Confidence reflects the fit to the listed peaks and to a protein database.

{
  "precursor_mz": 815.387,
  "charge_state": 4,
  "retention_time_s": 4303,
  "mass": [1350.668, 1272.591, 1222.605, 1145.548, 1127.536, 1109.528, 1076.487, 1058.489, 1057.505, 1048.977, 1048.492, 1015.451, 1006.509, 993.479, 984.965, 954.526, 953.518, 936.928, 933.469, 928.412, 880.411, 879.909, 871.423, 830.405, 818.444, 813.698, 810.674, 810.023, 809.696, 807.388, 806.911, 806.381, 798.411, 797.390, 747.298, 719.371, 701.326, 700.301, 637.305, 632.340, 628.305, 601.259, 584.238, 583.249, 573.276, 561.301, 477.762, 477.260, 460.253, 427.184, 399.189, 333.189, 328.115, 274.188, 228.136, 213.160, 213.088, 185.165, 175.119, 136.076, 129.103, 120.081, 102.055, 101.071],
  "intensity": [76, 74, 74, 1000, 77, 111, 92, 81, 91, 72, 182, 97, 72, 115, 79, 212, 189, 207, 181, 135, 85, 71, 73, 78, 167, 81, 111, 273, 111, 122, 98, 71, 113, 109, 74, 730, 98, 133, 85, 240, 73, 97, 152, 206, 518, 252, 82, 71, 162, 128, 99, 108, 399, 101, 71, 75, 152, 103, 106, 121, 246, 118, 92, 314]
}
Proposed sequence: EATNNAYSNTEVIHDVNIQPDDVSATGEVR (prob. 0.90)
Mods: none | Molecular formula: C135H212N40O54 | Calculated mass: 3257.5073 Da | Explained intensity: 67% | Bond coverage: 14 of 29 | Precursor neutral mass: 3257.519 Da | Order not fixed by the main ion series: E1-A6, Y7-V16, G27-E28
Assigned peaks:
175.119,y1
274.188,y2
460.253,y4
561.301,y5
632.340,y6
719.371,y7
818.444,y8
933.469,y9
1048.492,y10
1145.548,y11
573.276,y11++
637.305,y12++
601.259,b6
879.909,b16++
936.928,b17++
993.479,b18++
1057.505,b19++
1127.536,y11-H2O
628.305,y12-H2O++
583.249,b6-H2O
584.238,b6-NH3
747.298,b7-NH3
928.412,b17-NH3++
984.965,b18-NH3++
1048.977,b19-NH3++
102.055,a1
185.165,int(VI-CO)
213.088,int(PD)
213.160,int(VI)
228.136,int(NI)
328.115,int(PDD)
427.184,int(PDDV)
101.071,Q immonium
136.076,Y immonium
880.411,b16++ isotope

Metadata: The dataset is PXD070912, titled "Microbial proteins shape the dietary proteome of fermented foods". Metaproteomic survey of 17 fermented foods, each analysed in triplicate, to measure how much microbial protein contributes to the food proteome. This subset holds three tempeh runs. Experimental condition: material: tempeh; extract: SDS lysate, S-Trap tryptic peptides. Digestion was done with trypsin. Spectra were recorded on Orbitrap Exploris 480 using HCD fragmentation.